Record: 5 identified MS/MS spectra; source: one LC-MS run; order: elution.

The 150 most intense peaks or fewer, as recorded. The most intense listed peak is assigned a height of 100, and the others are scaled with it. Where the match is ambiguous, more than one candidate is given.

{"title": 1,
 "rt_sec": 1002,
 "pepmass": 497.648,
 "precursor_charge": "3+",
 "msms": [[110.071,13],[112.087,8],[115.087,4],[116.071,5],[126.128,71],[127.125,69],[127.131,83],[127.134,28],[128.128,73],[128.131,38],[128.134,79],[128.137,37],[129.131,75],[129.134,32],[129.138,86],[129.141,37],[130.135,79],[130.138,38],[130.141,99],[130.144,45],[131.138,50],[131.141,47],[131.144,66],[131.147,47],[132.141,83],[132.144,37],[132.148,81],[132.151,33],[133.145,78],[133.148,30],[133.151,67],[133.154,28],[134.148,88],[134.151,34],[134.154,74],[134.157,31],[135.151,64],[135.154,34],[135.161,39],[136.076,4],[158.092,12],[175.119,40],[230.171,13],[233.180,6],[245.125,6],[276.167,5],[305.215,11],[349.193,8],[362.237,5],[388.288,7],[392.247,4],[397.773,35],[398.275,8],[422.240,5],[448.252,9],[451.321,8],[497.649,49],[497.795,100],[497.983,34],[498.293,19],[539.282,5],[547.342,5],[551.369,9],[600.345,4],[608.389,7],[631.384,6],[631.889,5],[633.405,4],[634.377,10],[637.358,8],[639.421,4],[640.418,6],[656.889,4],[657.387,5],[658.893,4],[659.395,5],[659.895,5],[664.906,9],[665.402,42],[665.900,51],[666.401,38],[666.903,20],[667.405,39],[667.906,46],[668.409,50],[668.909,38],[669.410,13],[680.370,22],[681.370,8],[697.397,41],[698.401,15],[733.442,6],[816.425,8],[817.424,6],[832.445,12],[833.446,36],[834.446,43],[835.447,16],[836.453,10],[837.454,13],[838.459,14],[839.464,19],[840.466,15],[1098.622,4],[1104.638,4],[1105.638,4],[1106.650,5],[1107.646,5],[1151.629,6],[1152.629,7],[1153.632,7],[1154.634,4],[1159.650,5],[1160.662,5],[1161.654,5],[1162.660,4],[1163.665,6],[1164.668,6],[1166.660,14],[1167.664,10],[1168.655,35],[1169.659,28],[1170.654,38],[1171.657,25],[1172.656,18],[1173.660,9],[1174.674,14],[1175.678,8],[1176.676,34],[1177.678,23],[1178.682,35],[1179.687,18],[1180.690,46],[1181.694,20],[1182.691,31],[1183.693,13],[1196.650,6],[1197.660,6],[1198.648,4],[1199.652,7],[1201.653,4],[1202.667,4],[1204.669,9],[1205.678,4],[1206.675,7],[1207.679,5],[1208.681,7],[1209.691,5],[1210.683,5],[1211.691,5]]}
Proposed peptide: (tmtpro)-GK(tmtpro)PPLNTR, confident
Modified residues: a TMTpro tag on the N-terminus and a TMTpro tag on K2
Formula: C54[13C]14H117N15[15N]4O17
Bonds covered: 6 of 7
Protein match: Heme oxygenase 1 (HMOX1, P09601)
Residues: 255-262
Taxon: Homo sapiens
Peak assignments:
m/z 175.12: y1
m/z 276.17: y2
m/z 600.35: y5
m/z 697.40: y6
m/z 362.24: b1
m/z 397.77: b2++
m/z 551.37: b5++
m/z 608.39: b6++
m/z 158.09: y1-NH3
m/z 680.37: y6-NH3
m/z 497.65: precursor+++
m/z 112.09: R-NH3 immonium
m/z 305.22: whole tag
m/z 126.13: reporter
m/z 127.13: reporter
m/z 127.13: reporter
m/z 127.13: reporter
m/z 128.13: reporter
m/z 128.13: reporter
m/z 128.13: reporter
m/z 128.14: reporter
m/z 129.13: reporter
m/z 129.13: reporter
m/z 129.14: reporter
m/z 129.14: reporter
m/z 130.14: reporter
m/z 130.14: reporter
m/z 130.14: reporter
m/z 130.14: reporter
m/z 131.14: reporter
m/z 131.14: reporter
m/z 131.14: reporter
m/z 131.15: reporter
m/z 132.14: reporter
m/z 132.14: reporter
m/z 132.15: reporter
m/z 132.15: reporter
m/z 133.15: reporter
m/z 133.15: reporter
m/z 133.15: reporter
m/z 133.15: reporter
m/z 134.15: reporter
m/z 134.15: reporter
m/z 134.15: reporter
m/z 134.16: reporter
m/z 135.15: reporter
m/z 135.15: reporter
m/z 135.16: reporter
m/z 398.28: b2++ isotope
m/z 497.98: precursor+++ isotope
m/z 681.37: y6-NH3 isotope
m/z 698.40: y6 isotope

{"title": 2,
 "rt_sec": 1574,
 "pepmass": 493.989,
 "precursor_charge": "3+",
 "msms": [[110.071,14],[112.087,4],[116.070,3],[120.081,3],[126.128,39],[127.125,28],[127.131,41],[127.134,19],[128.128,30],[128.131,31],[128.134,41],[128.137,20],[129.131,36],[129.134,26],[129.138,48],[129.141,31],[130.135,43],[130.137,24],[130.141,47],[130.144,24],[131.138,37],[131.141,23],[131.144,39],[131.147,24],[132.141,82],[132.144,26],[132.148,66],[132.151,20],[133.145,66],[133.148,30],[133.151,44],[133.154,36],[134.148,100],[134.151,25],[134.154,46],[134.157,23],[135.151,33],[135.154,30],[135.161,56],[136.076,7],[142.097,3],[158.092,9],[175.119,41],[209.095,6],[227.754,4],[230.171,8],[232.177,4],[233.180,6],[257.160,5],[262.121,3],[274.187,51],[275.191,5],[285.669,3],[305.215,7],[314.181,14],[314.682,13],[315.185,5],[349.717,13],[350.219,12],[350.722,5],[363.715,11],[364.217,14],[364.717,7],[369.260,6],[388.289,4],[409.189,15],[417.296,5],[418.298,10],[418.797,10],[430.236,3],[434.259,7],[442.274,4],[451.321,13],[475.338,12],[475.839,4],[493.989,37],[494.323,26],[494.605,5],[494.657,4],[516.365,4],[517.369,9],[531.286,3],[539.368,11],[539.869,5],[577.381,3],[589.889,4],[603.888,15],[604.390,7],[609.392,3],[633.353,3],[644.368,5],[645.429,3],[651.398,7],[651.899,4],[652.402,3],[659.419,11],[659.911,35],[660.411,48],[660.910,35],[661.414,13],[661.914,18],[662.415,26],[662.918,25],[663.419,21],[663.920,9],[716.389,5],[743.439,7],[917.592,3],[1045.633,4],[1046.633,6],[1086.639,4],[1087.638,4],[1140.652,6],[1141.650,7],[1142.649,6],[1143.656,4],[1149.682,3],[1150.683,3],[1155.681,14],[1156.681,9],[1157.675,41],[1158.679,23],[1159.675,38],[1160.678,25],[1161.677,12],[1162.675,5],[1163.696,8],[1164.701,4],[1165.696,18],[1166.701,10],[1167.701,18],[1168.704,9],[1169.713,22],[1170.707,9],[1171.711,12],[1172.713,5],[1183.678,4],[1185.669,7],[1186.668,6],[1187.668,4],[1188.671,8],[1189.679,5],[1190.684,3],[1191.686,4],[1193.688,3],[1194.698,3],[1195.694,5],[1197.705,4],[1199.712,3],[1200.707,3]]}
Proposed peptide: (tmtpro)-K(tmtpro)VLQEVR, confident
Modified residues: a TMTpro tag on the N-terminus and a TMTpro tag on K1
Formula: C54[13C]14H120N14[15N]4O17
Bonds covered: 6 of 6
Protein match: Thiol S-methyltransferase TMT1B (TMT1B, Q6UX53)
Residues: 155-161
Taxon: Homo sapiens
Peak assignments:
m/z 175.12: y1
m/z 274.19: y2
m/z 531.29: y4
m/z 644.37: y5
m/z 743.44: y6
m/z 369.26: b1++
m/z 418.80: b2++
m/z 475.34: b3++
m/z 539.37: b4++
m/z 603.89: b5++
m/z 158.09: y1-NH3
m/z 257.16: y2-NH3
m/z 314.18: y5-NH3++
m/z 363.72: y6-NH3++
m/z 493.99: precursor+++
m/z 112.09: R-NH3 immonium
m/z 305.22: whole tag
m/z 126.13: reporter
m/z 127.13: reporter
m/z 127.13: reporter
m/z 127.13: reporter
m/z 128.13: reporter
m/z 128.13: reporter
m/z 128.13: reporter
m/z 128.14: reporter
m/z 129.13: reporter
m/z 129.13: reporter
m/z 129.14: reporter
m/z 129.14: reporter
m/z 130.14: reporter
m/z 130.14: reporter
m/z 130.14: reporter
m/z 130.14: reporter
m/z 131.14: reporter
m/z 131.14: reporter
m/z 131.14: reporter
m/z 131.15: reporter
m/z 132.14: reporter
m/z 132.14: reporter
m/z 132.15: reporter
m/z 132.15: reporter
m/z 133.15: reporter
m/z 133.15: reporter
m/z 133.15: reporter
m/z 133.15: reporter
m/z 134.15: reporter
m/z 134.15: reporter
m/z 134.15: reporter
m/z 134.16: reporter
m/z 135.15: reporter
m/z 135.15: reporter
m/z 135.16: reporter
m/z 275.19: y2 isotope
m/z 475.84: b3++ isotope
m/z 494.32: precursor+++ isotope
m/z 494.66: precursor+++ 2nd isotope
m/z 539.87: b4++ isotope
m/z 604.39: b5++ isotope

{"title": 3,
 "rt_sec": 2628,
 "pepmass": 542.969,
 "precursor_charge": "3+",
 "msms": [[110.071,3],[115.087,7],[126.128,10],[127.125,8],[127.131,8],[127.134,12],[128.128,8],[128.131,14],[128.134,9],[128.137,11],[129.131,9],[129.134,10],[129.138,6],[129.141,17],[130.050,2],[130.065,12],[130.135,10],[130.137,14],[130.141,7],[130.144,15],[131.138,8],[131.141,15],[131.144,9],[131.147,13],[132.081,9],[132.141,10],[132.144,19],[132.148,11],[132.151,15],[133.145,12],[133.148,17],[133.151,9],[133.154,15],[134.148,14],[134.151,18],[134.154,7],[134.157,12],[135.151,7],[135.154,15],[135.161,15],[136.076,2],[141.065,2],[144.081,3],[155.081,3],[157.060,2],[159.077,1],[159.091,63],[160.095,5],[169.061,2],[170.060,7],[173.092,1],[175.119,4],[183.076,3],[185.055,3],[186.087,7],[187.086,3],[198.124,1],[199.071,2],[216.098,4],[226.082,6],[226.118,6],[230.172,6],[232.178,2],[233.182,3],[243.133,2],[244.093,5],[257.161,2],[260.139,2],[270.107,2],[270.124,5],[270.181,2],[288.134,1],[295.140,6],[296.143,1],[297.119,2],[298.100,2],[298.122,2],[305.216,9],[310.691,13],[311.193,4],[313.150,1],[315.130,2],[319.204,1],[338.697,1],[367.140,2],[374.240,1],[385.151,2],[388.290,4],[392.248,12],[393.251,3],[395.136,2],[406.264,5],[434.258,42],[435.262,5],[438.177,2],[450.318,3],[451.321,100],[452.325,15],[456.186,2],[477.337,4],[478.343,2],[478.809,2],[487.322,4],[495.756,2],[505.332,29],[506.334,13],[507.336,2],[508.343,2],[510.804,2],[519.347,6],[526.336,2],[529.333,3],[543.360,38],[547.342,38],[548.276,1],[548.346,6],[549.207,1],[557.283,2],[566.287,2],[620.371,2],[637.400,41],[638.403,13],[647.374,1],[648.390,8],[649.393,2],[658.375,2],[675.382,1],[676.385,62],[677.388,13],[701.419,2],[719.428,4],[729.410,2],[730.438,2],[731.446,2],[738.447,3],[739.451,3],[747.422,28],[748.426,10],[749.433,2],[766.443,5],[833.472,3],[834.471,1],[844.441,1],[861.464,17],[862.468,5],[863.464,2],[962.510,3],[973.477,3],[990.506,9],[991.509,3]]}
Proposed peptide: (tmtpro)-EIEANEWK(tmtpro), confident
Modified residues: a TMTpro tag on the N-terminus and a TMTpro tag on K8
Formula: C61[13C]14H117N13[15N]4O22
Bonds covered: 7 of 7
Protein match: Transforming acidic coiled-coil-containing protein 1 (TACC1, O75410)
Residues: 618-625
Taxon: Homo sapiens
Peak assignments:
m/z 451.32: y1
m/z 637.40: y2
m/z 319.20: y2++
m/z 766.44: y3
m/z 434.26: b1
m/z 547.34: b2
m/z 676.39: b3
m/z 747.42: b4
m/z 861.46: b5
m/z 990.51: b6
m/z 620.37: y2-NH3
m/z 310.69: y2-NH3++
m/z 529.33: b2-H2O
m/z 658.38: b3-H2O
m/z 729.41: b4-H2O
m/z 844.44: b5-NH3
m/z 973.48: b6-NH3
m/z 406.26: a1
m/z 519.35: a2
m/z 648.39: a3
m/z 719.43: a4
m/z 833.47: a5
m/z 962.51: a6
m/z 186.09: internal AN
m/z 216.10: internal NE-CO
m/z 226.08: internal NE-H2O
m/z 243.13: internal IE
m/z 244.09: internal NE
m/z 297.12: internal EAN-H2O
m/z 315.13: internal EAN
m/z 159.09: W immonium
m/z 305.22: whole tag
m/z 126.13: reporter
m/z 127.13: reporter
m/z 127.13: reporter
m/z 127.13: reporter
m/z 128.13: reporter
m/z 128.13: reporter
m/z 128.13: reporter
m/z 128.14: reporter
m/z 129.13: reporter
m/z 129.13: reporter
m/z 129.14: reporter
m/z 129.14: reporter
m/z 130.14: reporter
m/z 130.14: reporter
m/z 130.14: reporter
m/z 130.14: reporter
m/z 131.14: reporter
m/z 131.14: reporter
m/z 131.14: reporter
m/z 131.15: reporter
m/z 132.14: reporter
m/z 132.14: reporter
m/z 132.15: reporter
m/z 132.15: reporter
m/z 133.15: reporter
m/z 133.15: reporter
m/z 133.15: reporter
m/z 133.15: reporter
m/z 134.15: reporter
m/z 134.15: reporter
m/z 134.15: reporter
m/z 134.16: reporter
m/z 135.15: reporter
m/z 135.15: reporter
m/z 135.16: reporter
m/z 160.10: W immonium isotope
m/z 311.19: y2-NH3++ isotope
m/z 435.26: b1 isotope
m/z 452.33: y1 isotope
m/z 548.35: b2 isotope
m/z 638.40: y2 isotope
m/z 649.39: a3 isotope
m/z 677.39: b3 isotope
m/z 748.43: b4 isotope
m/z 749.43: b4 2nd isotope
m/z 834.47: a5 isotope
m/z 862.47: b5 isotope
m/z 863.46: b5 2nd isotope
m/z 991.51: b6 isotope

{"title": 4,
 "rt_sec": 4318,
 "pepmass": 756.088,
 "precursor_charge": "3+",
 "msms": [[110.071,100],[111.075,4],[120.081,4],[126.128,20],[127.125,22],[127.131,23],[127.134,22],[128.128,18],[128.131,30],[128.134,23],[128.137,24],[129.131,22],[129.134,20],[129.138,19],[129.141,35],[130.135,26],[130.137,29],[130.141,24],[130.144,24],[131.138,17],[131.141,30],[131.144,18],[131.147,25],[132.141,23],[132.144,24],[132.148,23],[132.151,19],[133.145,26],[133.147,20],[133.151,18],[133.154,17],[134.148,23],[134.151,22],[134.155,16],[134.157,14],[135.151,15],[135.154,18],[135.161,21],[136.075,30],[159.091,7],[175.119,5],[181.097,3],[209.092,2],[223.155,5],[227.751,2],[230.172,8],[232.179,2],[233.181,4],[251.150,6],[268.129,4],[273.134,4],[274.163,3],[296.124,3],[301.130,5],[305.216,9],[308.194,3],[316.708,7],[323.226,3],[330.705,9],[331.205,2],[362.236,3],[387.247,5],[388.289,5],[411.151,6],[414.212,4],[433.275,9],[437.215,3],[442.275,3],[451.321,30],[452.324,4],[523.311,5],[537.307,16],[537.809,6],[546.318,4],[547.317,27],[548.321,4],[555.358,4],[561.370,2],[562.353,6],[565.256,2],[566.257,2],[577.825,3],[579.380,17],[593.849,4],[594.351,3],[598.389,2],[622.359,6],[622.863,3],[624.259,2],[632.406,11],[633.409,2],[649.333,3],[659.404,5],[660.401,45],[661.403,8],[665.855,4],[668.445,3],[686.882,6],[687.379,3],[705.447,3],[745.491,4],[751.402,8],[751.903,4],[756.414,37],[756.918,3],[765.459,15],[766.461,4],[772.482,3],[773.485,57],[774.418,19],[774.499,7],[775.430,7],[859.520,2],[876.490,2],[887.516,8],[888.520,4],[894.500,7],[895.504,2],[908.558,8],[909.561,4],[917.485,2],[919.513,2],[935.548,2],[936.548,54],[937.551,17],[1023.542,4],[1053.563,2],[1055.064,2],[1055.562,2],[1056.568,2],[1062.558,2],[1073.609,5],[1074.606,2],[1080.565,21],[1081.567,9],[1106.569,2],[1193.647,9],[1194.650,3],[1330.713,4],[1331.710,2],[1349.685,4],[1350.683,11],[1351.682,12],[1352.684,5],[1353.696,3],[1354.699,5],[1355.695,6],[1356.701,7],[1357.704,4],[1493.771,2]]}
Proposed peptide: (tmtpro)-QNILYHLGEEWQK(tmtpro), confident
Modified residues: a TMTpro tag on the N-terminus and a TMTpro tag on K13
Formula: C92[13C]14H162N22[15N]4O28
Bonds covered: 12 of 12
Protein match: Centromere/kinetochore protein zw10 homolog (ZW10, O43264)
Residues: 171-183
Taxon: Homo sapiens
Peak assignments:
m/z 451.32: y1
m/z 579.38: y2
m/z 765.46: y3
m/z 894.50: y4
m/z 1023.54: y5
m/z 1080.57: y6
m/z 1193.65: y7
m/z 1330.71: y8
m/z 665.86: y8++
m/z 1493.77: y9
m/z 433.28: b1
m/z 547.32: b2
m/z 660.40: b3
m/z 773.49: b4
m/z 936.55: b5
m/z 1073.61: b6
m/z 537.31: b6++
m/z 593.85: b7++
m/z 622.36: b8++
m/z 686.88: b9++
m/z 751.40: b10++
m/z 561.37: y2-H2O
m/z 562.35: y2-NH3
m/z 876.49: y4-H2O
m/z 1062.56: y6-H2O
m/z 919.51: b5-NH3
m/z 632.41: a3
m/z 745.49: a4
m/z 908.56: a5
m/z 223.16: internal HL-CO
m/z 251.15: internal HL
m/z 273.13: internal YH-CO
m/z 301.13: internal YH
m/z 414.21: internal LYH
m/z 437.22: internal HLGE
m/z 110.07: H immonium
m/z 136.08: Y immonium
m/z 159.09: W immonium
m/z 305.22: whole tag
m/z 126.13: reporter
m/z 127.13: reporter
m/z 127.13: reporter
m/z 127.13: reporter
m/z 128.13: reporter
m/z 128.13: reporter
m/z 128.13: reporter
m/z 128.14: reporter
m/z 129.13: reporter
m/z 129.13: reporter
m/z 129.14: reporter
m/z 129.14: reporter
m/z 130.14: reporter
m/z 130.14: reporter
m/z 130.14: reporter
m/z 130.14: reporter
m/z 131.14: reporter
m/z 131.14: reporter
m/z 131.14: reporter
m/z 131.15: reporter
m/z 132.14: reporter
m/z 132.14: reporter
m/z 132.15: reporter
m/z 132.15: reporter
m/z 133.15: reporter
m/z 133.15: reporter
m/z 133.15: reporter
m/z 133.15: reporter
m/z 134.15: reporter
m/z 134.15: reporter
m/z 134.16: reporter
m/z 134.16: reporter
m/z 135.15: reporter
m/z 135.15: reporter
m/z 135.16: reporter
m/z 111.08: H immonium isotope
m/z 452.32: y1 isotope
m/z 537.81: b6++ isotope
m/z 548.32: b2 isotope
m/z 594.35: b7++ isotope
m/z 622.86: b8++ isotope
m/z 633.41: a3 isotope
m/z 661.40: b3 isotope
m/z 687.38: b9++ isotope
m/z 751.90: b10++ isotope
m/z 766.46: y3 isotope
m/z 895.50: y4 isotope
m/z 909.56: a5 isotope
m/z 937.55: b5 isotope
m/z 1074.61: b6 isotope
m/z 1081.57: y6 isotope
m/z 1194.65: y7 isotope
m/z 1331.71: y8 isotope

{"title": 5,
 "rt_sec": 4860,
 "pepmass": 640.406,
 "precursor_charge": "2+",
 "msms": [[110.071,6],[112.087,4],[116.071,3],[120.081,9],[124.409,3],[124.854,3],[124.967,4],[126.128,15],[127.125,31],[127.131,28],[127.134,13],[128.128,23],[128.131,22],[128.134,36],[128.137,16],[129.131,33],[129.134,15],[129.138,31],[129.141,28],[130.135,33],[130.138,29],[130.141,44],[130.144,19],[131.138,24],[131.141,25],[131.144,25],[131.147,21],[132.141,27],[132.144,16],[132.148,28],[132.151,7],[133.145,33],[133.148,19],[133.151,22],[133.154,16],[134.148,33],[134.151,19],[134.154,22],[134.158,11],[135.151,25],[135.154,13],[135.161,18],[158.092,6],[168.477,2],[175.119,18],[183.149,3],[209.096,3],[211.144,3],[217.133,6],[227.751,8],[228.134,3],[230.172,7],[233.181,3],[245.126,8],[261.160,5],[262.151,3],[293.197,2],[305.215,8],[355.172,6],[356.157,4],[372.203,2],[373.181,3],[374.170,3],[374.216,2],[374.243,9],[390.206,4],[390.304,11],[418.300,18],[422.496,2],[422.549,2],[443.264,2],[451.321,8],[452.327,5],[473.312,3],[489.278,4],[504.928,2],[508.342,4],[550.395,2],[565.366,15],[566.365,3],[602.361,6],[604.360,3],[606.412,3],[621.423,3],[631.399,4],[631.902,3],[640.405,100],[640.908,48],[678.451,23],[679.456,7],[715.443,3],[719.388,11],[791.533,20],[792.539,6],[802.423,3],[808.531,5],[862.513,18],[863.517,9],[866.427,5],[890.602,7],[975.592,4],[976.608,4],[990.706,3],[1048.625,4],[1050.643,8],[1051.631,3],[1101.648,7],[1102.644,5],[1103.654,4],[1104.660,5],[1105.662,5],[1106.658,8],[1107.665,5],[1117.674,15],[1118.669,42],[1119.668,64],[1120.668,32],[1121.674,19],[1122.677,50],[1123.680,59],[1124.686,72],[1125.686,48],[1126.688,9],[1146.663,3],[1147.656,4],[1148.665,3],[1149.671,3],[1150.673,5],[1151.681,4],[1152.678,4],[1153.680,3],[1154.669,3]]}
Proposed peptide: (tmtpro)-IFLLVQSR, confident
Modified residues: a TMTpro tag on the N-terminus
Formula: C54[13C]7H103N13[15N]2O14
Bonds covered: 7 of 7
Protein match: Keratinocyte-associated transmembrane protein 2 (KCT2, Q8NC54)
Residues: 223-230
Taxon: Homo sapiens
Peak assignments:
m/z 175.12: y1
m/z 262.15: y2
m/z 390.21: y3
m/z 489.28: y4
m/z 602.36: y5
m/z 715.44: y6
m/z 862.51: y7
m/z 418.30: b1
m/z 565.37: b2
m/z 678.45: b3
m/z 791.53: b4
m/z 890.60: b5
m/z 158.09: y1-NH3
m/z 245.13: y2-NH3
m/z 372.20: y3-H2O
m/z 373.18: y3-NH3
m/z 390.30: a1
m/z 631.40: precursor-H2O++
m/z 640.41: precursor++
m/z 374.24: internal FLL
m/z 473.31: internal FLLV
m/z 112.09: R-NH3 immonium
m/z 120.08: F immonium
m/z 305.22: whole tag
m/z 126.13: reporter
m/z 127.13: reporter
m/z 127.13: reporter
m/z 127.13: reporter
m/z 128.13: reporter
m/z 128.13: reporter
m/z 128.13: reporter
m/z 128.14: reporter
m/z 129.13: reporter
m/z 129.13: reporter
m/z 129.14: reporter
m/z 129.14: reporter
m/z 130.14: reporter
m/z 130.14: reporter
m/z 130.14: reporter
m/z 130.14: reporter
m/z 131.14: reporter
m/z 131.14: reporter
m/z 131.14: reporter
m/z 131.15: reporter
m/z 132.14: reporter
m/z 132.14: reporter
m/z 132.15: reporter
m/z 132.15: reporter
m/z 133.15: reporter
m/z 133.15: reporter
m/z 133.15: reporter
m/z 133.15: reporter
m/z 134.15: reporter
m/z 134.15: reporter
m/z 134.15: reporter
m/z 134.16: reporter
m/z 135.15: reporter
m/z 135.15: reporter
m/z 135.16: reporter
m/z 566.37: b2 isotope
m/z 631.90: precursor-H2O++ isotope
m/z 640.91: precursor++ isotope
m/z 679.46: b3 isotope
m/z 792.54: b4 isotope
m/z 863.52: y7 isotope

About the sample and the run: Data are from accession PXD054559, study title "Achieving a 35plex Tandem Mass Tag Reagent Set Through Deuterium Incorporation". This sample is of Homo sapiens origin. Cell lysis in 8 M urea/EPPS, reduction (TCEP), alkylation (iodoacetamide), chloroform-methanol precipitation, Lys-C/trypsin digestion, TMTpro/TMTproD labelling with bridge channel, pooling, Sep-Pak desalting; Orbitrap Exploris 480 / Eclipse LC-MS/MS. Recorded for this sample: material: cells. The digesting enzyme was trypsin. Fragmentation: HCD.